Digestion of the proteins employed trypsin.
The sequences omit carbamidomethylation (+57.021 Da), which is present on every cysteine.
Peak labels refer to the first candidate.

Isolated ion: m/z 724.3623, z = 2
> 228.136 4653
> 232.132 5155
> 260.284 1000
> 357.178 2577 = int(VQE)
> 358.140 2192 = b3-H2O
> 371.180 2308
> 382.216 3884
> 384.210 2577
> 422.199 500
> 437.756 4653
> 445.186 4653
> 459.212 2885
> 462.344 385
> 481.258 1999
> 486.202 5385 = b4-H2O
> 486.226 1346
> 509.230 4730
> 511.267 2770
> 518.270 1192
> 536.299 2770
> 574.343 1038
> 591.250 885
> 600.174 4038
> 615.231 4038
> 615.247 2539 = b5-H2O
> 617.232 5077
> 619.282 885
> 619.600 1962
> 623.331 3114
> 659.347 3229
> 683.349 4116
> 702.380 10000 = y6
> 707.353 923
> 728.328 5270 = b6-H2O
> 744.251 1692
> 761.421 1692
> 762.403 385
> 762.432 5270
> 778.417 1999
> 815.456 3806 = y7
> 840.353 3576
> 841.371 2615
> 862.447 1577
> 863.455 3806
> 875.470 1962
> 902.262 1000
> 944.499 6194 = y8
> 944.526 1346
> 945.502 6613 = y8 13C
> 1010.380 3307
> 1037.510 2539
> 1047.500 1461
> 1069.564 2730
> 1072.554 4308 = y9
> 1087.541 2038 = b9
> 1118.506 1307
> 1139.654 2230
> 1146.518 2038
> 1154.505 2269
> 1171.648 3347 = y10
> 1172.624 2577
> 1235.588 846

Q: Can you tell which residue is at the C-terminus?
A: R, arginine.

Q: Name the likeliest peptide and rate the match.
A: EM(+15.99)VQEIELVEGR [firm, 99%]

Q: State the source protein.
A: Uncharacterized protein LOC104236214 isoform X1 (LOC104236214, A0A1U7XPI4, Nicotiana sylvestris), residues 122 to 133 (not unique: other genes encoding it, 2).

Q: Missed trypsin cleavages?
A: No, none.